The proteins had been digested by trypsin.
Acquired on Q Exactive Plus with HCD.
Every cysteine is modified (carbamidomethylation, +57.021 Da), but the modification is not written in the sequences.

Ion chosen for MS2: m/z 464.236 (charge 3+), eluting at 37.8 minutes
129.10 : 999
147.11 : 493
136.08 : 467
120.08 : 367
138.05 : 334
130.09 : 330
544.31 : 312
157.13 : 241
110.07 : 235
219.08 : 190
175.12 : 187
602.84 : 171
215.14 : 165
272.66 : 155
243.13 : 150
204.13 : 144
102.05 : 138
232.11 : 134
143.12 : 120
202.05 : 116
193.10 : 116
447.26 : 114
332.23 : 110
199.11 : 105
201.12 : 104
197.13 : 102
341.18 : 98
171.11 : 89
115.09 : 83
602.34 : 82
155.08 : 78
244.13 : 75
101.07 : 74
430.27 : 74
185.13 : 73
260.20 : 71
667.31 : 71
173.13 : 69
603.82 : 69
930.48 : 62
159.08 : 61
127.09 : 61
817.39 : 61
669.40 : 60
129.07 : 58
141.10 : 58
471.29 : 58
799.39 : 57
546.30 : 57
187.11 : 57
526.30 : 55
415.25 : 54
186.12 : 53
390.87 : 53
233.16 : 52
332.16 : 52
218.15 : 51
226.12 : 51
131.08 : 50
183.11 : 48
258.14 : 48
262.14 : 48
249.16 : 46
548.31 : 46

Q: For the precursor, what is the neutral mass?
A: Using (m/z − 1.00728) × 3, the mass is 1389.686 Da.

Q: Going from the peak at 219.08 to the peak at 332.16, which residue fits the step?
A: Delta = 113.08; match: leucine or isoleucine (L/I) (residue mass 113.08).

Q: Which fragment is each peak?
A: y1 at 147.11; y2 at 204.13; y3 at 332.23; y4 at 447.26; y5 at 544.31; y5²⁺ at 272.66; y8 at 817.39; y9 at 930.48; b2 at 219.08; b3 at 332.16; y1-H2O at 129.10; y1-NH3 at 130.09; y2-H2O at 186.12; y2-NH3 at 187.11; y8-H2O at 799.39; b2-CH4SO at 155.08; internal PN(deam)K at 341.18; Imm-E at 102.05

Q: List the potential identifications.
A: AM(ox)IELDGTPN(deam)KGK, very strong

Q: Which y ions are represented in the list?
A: y1, y2, y3, y4, y5, y8 and y9.

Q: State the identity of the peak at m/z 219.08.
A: The peak at m/z 219.08 is b2: the first 2 residues (AM), charge 1+.

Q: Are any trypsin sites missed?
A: n = 1; after K11.

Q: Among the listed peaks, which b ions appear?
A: b2 and b3.